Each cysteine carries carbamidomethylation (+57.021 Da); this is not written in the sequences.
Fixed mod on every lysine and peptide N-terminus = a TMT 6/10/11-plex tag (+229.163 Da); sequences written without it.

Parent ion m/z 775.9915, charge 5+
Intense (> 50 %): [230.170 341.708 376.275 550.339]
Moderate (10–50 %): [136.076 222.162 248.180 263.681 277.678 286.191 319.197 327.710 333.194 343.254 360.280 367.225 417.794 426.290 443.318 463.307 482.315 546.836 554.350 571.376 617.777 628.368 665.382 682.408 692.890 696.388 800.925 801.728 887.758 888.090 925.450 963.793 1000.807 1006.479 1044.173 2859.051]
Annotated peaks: y1+ +K = 376.275, y3++ +TK = 417.794, y4++ +E = 482.315, y5++ +E = 546.836, y6++ +Y = 628.368, y7++ +E = 692.890, y9++ +TD = 800.925, y15+++ = 801.728, y17+++ +EE = 887.758, y18+++ +L = 925.450, y19+++ +D = 963.793, y20+++ +Q = 1006.479, y21+++ +L = 1044.173, b1+ +L = 343.254, b2-CH4SO+ = 426.290, b3-CH4SO+ = 554.350, b4-CH4SO+ = 682.408, imm(Y) = 136.076, tag ion = 230.170, y17+++ isotope = 888.090
Ranked matches: {"LM(+15.99)QQLQDLEECREELDTDEYEETKK": "99%"}
Molecular formula: C155[13C]12H270N37[15N]3O60S2
Mass error: +3.9 ppm
Cleavages seen: 14 of 24
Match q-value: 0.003
Measured neutral mass: 3874.921 Da
Residues whose order the peaks leave open: M2-Q4, C11-D16, T17-D18, T23-K24

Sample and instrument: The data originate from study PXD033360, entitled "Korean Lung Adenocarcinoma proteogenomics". The sample was sourced from Homo sapiens. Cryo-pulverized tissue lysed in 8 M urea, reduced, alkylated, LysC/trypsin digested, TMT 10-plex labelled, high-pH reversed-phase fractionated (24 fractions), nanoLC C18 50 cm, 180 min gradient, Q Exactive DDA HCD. The sample: material: lung tissue; clinical group: never-smoker lung adenocarcinoma without EGFR or ALK alteration; extract: tryptic peptides, high-pH reversed-phase fraction, global proteome; fraction: 19. Proteins were digested with trypsin. Fragmentation by HCD; spectra measured on Q Exactive.